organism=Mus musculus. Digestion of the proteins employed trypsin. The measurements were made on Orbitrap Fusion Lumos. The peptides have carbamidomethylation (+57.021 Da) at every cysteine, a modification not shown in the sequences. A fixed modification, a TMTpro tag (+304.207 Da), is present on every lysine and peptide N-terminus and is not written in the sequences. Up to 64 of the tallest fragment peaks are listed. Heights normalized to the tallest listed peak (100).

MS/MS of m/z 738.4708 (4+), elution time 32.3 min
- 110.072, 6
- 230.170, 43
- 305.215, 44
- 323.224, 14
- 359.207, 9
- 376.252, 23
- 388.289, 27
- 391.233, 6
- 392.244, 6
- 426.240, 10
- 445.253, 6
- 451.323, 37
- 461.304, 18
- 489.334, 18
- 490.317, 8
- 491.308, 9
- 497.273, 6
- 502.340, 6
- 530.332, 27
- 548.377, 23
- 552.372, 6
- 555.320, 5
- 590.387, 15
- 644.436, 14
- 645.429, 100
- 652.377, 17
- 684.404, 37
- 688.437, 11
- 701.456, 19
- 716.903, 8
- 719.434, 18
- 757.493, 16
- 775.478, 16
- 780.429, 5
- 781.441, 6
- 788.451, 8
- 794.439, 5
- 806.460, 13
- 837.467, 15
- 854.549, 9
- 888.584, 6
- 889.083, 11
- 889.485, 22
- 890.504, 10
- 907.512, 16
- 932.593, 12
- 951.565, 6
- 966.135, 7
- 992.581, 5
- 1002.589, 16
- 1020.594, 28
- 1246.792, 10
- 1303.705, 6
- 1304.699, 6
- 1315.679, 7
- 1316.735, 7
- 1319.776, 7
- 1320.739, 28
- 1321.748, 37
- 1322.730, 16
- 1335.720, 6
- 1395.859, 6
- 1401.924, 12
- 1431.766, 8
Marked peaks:
- 451.323: y1
- 548.377: y2
- 645.429: y3
- 323.224: y3++
- 1401.924: y7
- 701.456: y7++
- 966.135: y9++
- 644.436: y9+++
- 376.252: b1
- 489.334: b2
- 590.387: b3
- 719.434: b4
- 806.460: b5
- 907.512: b6
- 1020.594: b7
- 775.478: b9++
- 788.451: b5-H2O
- 889.485: b6-H2O
- 1002.589: b7-H2O
- 757.493: KPVQ internal
- 854.549: PKPVQ internal
- 305.215: whole tag
Possible identities:
#1 ALTESTLPKPVQKPPK | 0.99
Molecular formula: C111[13C]28H236N24[15N]8O35
Precursor mass error: +5.7 ppm
From protein: Double-stranded RNA-binding protein Staufen homolog 2 (Stau2, Q8CJ67)
Organism: Mus musculus
Observed mass: 2949.854 Da